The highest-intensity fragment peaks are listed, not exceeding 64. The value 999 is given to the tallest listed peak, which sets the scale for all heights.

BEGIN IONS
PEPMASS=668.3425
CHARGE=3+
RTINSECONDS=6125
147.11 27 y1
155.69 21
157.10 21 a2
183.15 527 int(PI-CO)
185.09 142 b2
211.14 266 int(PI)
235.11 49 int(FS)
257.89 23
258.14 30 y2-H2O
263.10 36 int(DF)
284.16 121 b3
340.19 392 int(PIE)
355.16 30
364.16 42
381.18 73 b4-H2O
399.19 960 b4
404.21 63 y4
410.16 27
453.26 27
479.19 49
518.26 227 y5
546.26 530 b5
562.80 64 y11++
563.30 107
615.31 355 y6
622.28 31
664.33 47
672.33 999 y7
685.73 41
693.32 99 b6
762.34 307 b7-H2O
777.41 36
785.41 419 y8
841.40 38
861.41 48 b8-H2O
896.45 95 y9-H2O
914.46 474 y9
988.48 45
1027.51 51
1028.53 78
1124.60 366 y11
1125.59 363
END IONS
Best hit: [Delta:H(2)C(2)]-TGVDFFSVPIELGPNGAEK
Posterior probability: 0.85
Bonds covered: 13 of 18; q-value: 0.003; Protein: Malate dehydrogenase (SMACR_07106, A0A8S8ZPP0); Location: 272-290; Taxon: Sordaria macrospora; Order not shown by the fragments: T1-G2, S7-V8, P9-I10, G16-E18

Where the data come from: The sample was prepared from Sordaria macrospora. Sample details: strain: R19027 (wild type); genotype: wild type; genome: PRJNA391581; material: mycelium; time: 7 days; medium: BMM liquid medium; method: trypsin digestion, pH 8. The digesting enzyme was trypsin.